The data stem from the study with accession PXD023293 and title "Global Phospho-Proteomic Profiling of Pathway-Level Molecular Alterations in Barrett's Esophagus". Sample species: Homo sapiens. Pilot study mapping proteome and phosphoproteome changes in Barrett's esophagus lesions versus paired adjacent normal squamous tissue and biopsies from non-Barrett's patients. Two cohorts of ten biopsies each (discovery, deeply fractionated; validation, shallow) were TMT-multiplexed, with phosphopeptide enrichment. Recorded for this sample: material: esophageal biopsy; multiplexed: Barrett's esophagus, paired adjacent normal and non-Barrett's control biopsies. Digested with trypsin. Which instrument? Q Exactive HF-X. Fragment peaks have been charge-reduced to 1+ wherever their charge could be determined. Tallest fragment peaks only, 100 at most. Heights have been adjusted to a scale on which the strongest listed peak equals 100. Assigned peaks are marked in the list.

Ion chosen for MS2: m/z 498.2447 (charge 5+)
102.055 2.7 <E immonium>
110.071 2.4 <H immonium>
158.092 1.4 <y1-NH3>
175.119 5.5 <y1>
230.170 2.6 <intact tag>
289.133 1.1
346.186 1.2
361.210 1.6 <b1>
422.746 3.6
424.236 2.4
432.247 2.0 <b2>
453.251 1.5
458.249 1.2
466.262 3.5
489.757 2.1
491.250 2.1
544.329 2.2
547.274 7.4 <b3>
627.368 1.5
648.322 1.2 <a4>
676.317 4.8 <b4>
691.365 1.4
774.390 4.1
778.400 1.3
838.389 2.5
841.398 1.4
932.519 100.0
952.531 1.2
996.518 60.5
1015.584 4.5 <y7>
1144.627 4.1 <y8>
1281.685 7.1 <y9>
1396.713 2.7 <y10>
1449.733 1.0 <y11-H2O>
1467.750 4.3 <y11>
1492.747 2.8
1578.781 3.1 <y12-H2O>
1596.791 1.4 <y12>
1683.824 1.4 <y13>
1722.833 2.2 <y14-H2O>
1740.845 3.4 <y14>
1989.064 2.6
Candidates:
1. (tmt)-MADEAGSEADHEGTHSTK(tmt)R [almost certain]
Modified residues: a TMT 6/10/11-plex tag on the N-terminus and a TMT 6/10/11-plex tag on K18
Elemental formula: C95[13C]8H165N29[15N]2O38S
Bonds covered: 13 of 18
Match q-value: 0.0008
Taxon: Homo sapiens
Neutral mass: 2486.187 Da
Order not shown by the fragments: G13-K18